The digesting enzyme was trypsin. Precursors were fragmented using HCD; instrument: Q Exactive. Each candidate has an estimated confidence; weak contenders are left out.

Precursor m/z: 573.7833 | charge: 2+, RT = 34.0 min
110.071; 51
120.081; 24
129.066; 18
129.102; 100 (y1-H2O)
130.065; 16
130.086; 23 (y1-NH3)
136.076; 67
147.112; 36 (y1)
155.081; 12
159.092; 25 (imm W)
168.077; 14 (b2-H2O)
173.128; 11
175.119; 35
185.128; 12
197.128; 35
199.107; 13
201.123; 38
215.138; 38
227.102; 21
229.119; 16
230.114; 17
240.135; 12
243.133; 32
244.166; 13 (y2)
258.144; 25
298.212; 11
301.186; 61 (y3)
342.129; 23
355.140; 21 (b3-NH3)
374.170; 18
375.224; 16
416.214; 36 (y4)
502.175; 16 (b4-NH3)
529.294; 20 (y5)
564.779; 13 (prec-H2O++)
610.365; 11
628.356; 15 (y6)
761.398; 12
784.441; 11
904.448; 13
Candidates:
- QGWM(+15.99)VLN(+0.98)GPK	98%
PTMs: oxidation on M4 and deamidation on N7
Error: -1.6 ppm
Matched intensity: 39%
Bonds covered: 6 of 9
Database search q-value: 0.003
Neutral mass: 1145.552 Da